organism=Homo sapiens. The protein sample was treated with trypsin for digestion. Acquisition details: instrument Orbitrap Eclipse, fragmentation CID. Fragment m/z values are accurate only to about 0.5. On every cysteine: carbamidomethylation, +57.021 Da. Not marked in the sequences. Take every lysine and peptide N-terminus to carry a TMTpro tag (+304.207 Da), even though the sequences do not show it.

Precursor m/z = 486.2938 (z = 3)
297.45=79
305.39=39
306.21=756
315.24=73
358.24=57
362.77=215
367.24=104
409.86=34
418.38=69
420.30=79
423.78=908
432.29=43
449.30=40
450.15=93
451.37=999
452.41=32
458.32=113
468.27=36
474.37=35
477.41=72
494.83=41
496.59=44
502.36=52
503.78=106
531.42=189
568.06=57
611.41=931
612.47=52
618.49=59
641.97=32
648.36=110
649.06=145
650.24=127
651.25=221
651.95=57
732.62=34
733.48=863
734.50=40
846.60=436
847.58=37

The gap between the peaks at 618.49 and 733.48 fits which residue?
With a residue mass of 115.03, aspartate (D) matches the gap of 114.99.

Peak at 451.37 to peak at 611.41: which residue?
The residue matching the gap of 160.04 is cysteine (C) with carbamidomethylation, residue mass 160.03.

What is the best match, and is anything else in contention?
IISDLCK
Certainty: 0.99

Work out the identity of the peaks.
[(451.37, "y1"), (611.41, "y2"), (423.78, "b5^2"), (733.48, "b4"), (306.21, "y2^2"), (846.60, "b5"), (362.77, "y3^2"), (531.42, "b2"), (503.78, "b6^2"), (367.24, "b4^2"), (420.30, "y4^2"), (418.38, "b1"), (618.49, "b3"), (358.24, "b4-H2O^2"), (612.47, "y2 iso1"), (494.83, "b6-H2O^2"), (734.50, "b4 iso1"), (847.58, "b5 iso1"), (452.41, "y1 iso1")]

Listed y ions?
y1, y2, y3 and y4.